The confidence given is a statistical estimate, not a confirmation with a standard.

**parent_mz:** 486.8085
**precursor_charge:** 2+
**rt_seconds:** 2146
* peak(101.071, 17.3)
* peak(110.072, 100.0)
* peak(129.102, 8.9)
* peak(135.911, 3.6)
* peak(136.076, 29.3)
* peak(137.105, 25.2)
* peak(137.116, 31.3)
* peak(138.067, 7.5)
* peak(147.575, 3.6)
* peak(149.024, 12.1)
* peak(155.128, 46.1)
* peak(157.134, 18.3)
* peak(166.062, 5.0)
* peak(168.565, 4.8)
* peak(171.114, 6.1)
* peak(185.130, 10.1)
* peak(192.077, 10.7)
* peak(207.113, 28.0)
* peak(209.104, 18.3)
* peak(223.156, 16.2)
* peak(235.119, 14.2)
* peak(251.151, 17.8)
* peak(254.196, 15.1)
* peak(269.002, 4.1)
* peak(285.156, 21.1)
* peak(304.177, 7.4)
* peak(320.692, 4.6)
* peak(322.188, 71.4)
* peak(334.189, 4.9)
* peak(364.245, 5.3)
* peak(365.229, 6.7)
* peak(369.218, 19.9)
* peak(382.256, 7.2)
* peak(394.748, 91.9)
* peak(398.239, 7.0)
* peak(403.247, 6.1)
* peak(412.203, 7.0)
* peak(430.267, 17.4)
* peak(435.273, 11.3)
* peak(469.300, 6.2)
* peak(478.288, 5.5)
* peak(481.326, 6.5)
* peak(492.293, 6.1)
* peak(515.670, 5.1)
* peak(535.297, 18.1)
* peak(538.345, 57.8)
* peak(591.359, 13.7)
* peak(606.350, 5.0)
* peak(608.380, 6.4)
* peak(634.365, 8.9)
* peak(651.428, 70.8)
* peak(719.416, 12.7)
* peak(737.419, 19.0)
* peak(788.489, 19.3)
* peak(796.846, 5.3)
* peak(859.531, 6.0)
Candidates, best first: {"LAHLGVQVK[Label:13C(6)15N(2)]": "99%"}
Modified residues: a heavy SILAC label on K9; Monoisotopic mass: 971.6007 Da; Precursor mass error: +1.7 ppm; Explained intensity: 73%; Backbone bonds with an ion: 8 of 8; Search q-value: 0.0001; Species: Homo sapiens; Neutral mass: 971.602 Da; Order taken from the database: none
Assigned peaks: 101.071 Q immonium, 110.072 H immonium, 137.116 y1-H2O, 155.128 y1, 157.134 a2, 171.114 internal LG, 185.130 b2, 209.104 internal AH, 223.156 internal HL-CO, 251.151 internal HL, 254.196 y2, 285.156 internal GVQ, 304.177 b3-H2O, 322.188 b3, 364.245 y3-H2O, 365.229 y3-NH3, 382.256 y3, 394.748 y7(2+), 398.239 internal LGVQ, 430.267 y8(2+), 435.273 b4, 481.326 y4, 492.293 b5, 538.345 y5, 591.359 b6, 651.428 y6, 719.416 b7, 788.489 y7, 859.531 y8

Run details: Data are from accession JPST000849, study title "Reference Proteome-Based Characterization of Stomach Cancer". Source organism: Homo sapiens. Sample conditions: strain: MKN-45; material: cells; health: stomach cancer; fraction: fraction 7. Protease used: trypsin. Tandem mass spectra were obtained on Q Exactive by means of HCD fragmentation.